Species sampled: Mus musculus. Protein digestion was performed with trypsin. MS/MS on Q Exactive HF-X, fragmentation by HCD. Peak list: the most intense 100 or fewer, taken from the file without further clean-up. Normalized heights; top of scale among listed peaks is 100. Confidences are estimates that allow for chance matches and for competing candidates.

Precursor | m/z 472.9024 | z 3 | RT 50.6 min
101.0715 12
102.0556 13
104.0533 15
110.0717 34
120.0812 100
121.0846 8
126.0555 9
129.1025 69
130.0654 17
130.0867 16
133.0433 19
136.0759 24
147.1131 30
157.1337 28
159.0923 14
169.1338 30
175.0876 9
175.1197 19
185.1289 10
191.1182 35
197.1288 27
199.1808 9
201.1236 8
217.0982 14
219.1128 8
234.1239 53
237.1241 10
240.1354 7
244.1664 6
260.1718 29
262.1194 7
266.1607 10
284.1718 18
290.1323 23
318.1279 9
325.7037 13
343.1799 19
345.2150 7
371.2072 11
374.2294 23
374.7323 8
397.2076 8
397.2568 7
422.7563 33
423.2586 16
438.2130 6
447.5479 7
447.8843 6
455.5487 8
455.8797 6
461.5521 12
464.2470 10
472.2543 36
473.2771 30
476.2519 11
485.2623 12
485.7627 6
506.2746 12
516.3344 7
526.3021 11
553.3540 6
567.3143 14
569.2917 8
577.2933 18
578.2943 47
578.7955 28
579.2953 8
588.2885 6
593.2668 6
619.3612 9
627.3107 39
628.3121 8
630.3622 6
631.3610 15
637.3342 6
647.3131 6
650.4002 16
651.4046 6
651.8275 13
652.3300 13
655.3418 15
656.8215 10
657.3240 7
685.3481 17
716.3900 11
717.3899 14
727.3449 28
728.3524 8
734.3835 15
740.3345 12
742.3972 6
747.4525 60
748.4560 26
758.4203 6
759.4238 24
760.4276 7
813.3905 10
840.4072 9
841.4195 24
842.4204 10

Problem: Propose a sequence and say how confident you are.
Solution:
1. NFGEKWEEIHK (prob. 0.99)

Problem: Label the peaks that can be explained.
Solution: E immonium 102.0556; H immonium 110.0717; F immonium 120.0812; F immonium M+1 121.0846; y1-H2O 129.1025; y1-NH3 130.0867; y1 147.1131; W immonium 159.0923; a2 234.1239; b2 262.1194; y2-H2O 266.1607; y2 284.1718; y3 397.2568; y7-H2O++ 476.2519; y7++ 485.2623; y7++ M+1 485.7627; y4 526.3021; y9-H2O++ 569.2917; y9++ 578.2943; y9++ M+1 578.7955; y9++ M+2 579.2953; y5-H2O 637.3342; y10++ 651.8275; y10++ M+1 652.3300; y5 655.3418; y6 841.4195; y6 M+1 842.4204
Probably mixed in: VRYSLDPENPTK [z=3] - y3 345.2150; b4 506.2746; b5 619.3612; y6 685.3481; b6 734.3835